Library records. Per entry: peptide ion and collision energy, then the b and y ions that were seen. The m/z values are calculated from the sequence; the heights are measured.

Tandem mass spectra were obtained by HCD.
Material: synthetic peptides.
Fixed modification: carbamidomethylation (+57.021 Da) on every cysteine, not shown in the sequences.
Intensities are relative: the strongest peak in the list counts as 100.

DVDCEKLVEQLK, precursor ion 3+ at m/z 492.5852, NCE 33
MZ 147.113 INT 59 y_1
MZ 215.103 INT 17 b_2
MZ 260.197 INT 21 y_2
MZ 388.255 INT 8 y_3
MZ 493.798 INT 2 y_8++
MZ 517.298 INT 19 y_4
MZ 573.813 INT 25 y_9++
MZ 616.366 INT 21 y_5
MZ 631.326 INT 100 y_10++
MZ 680.861 INT 3 y_11++
MZ 729.451 INT 17 y_6
MZ 857.545 INT 8 y_7
MZ 860.382 INT 2 b_7
MZ 986.588 INT 5 y_8

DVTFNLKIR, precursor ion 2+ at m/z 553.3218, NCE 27
MZ 175.119 INT 10 y_1
MZ 215.103 INT 28 b_2
MZ 288.203 INT 8 y_2
MZ 316.150 INT 18 b_3
MZ 322.216 INT 3 y_5++
MZ 395.750 INT 16 y_6++
MZ 416.298 INT 12 y_3
MZ 446.274 INT 100 y_7++
MZ 495.808 INT 19 y_8++
MZ 529.382 INT 10 y_4
MZ 577.262 INT 2 b_5
MZ 643.425 INT 28 y_5
MZ 690.346 INT 3 b_6
MZ 790.493 INT 25 y_6
MZ 891.541 INT 43 y_7
MZ 931.525 INT 3 b_8

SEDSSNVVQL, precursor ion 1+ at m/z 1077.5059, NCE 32
MZ 217.082 INT 13 b_2
MZ 260.160 INT 13 y_2
MZ 332.109 INT 31 b_3
MZ 359.229 INT 5 y_3
MZ 419.141 INT 28 b_4
MZ 506.173 INT 6 b_5
MZ 620.216 INT 28 b_6
MZ 719.284 INT 100 b_7
MZ 818.353 INT 10 b_8

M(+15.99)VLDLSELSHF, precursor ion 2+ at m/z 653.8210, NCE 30
MZ 166.086 INT 20 y_1
MZ 247.111 INT 84 b_2
MZ 303.145 INT 45 y_2
MZ 360.195 INT 59 b_3
MZ 475.222 INT 31 b_4
MZ 503.261 INT 16 y_4
MZ 588.306 INT 4 b_5
MZ 632.304 INT 10 y_5
MZ 719.336 INT 47 y_6
MZ 832.420 INT 33 y_7
MZ 947.447 INT 79 y_8
MZ 1060.531 INT 100 y_9
MZ 1159.599 INT 8 y_10

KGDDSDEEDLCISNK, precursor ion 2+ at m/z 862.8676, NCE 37
MZ 147.113 INT 45 y_1
MZ 186.124 INT 11 b_2
MZ 261.156 INT 48 y_2
MZ 301.151 INT 27 b_3
MZ 348.188 INT 100 y_3
MZ 416.178 INT 36 b_4
MZ 461.272 INT 37 y_4
MZ 496.178 INT 11 b_9++
MZ 503.210 INT 11 b_5
MZ 618.237 INT 32 b_6
MZ 621.302 INT 32 y_5
MZ 734.387 INT 21 y_6
MZ 747.279 INT 16 b_7
MZ 876.322 INT 30 b_8
MZ 978.456 INT 11 y_8
MZ 991.349 INT 98 b_9
MZ 1104.433 INT 71 b_10
MZ 1264.463 INT 37 b_11
MZ 1424.585 INT 7 y_12
MZ 1596.633 INT 11 y_14

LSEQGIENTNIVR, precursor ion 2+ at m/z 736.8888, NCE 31
MZ 175.119 INT 25 y_1
MZ 201.123 INT 17 b_2
MZ 274.187 INT 22 y_2
MZ 330.166 INT 7 b_3
MZ 387.271 INT 8 y_3
MZ 458.225 INT 7 b_4
MZ 501.314 INT 15 y_4
MZ 515.246 INT 13 b_5
MZ 572.309 INT 8 y_10++
MZ 602.362 INT 18 y_5
MZ 628.330 INT 4 b_6
MZ 680.347 INT 1 y_12++
MZ 716.405 INT 47 y_6
MZ 757.373 INT 1 b_7
MZ 845.448 INT 100 y_7
MZ 958.532 INT 23 y_8
MZ 1015.553 INT 87 y_9
MZ 1143.612 INT 19 y_10
MZ 1272.654 INT 6 y_11
MZ 1359.686 INT 5 y_12

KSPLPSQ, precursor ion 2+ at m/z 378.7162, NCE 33
MZ 147.076 INT 100 y_1
MZ 216.134 INT 12 b_2
MZ 234.108 INT 48 y_2
MZ 305.682 INT 1 b_6++
MZ 313.187 INT 8 b_3
MZ 331.161 INT 55 y_3
MZ 426.271 INT 55 b_4
MZ 444.245 INT 2 y_4
MZ 523.324 INT 2 b_5
MZ 541.298 INT 2 y_5
MZ 610.356 INT 6 b_6
MZ 628.330 INT 2 y_6

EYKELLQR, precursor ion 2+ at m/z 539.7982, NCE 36
MZ 175.119 INT 23 y_1
MZ 303.178 INT 14 y_2
MZ 393.745 INT 18 y_6++
MZ 416.262 INT 32 y_3
MZ 421.208 INT 3 b_3
MZ 475.277 INT 4 y_7++
MZ 529.346 INT 67 y_4
MZ 550.251 INT 4 b_4
MZ 658.388 INT 100 y_5
MZ 786.483 INT 41 y_6
MZ 949.547 INT 2 y_7

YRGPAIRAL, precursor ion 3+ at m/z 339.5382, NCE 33
MZ 132.102 INT 8 y_1
MZ 160.589 INT 4 b_2++
MZ 189.100 INT 8 b_3++
MZ 203.139 INT 5 y_2
MZ 320.172 INT 27 b_2
MZ 320.711 INT 3 y_6++
MZ 359.240 INT 79 y_3
MZ 377.193 INT 99 b_3
MZ 407.738 INT 8 b_7++
MZ 427.272 INT 12 y_8++
MZ 472.324 INT 100 y_4
MZ 543.361 INT 90 y_5
MZ 545.283 INT 24 b_5
MZ 658.367 INT 2 b_6
MZ 697.436 INT 3 y_7

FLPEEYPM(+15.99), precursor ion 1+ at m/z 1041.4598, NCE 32
MZ 166.053 INT 7 y_1
MZ 261.160 INT 2 b_2
MZ 263.106 INT 100 y_2
MZ 426.169 INT 13 y_3
MZ 616.298 INT 3 b_5
MZ 779.361 INT 2 b_6
MZ 781.307 INT 5 y_6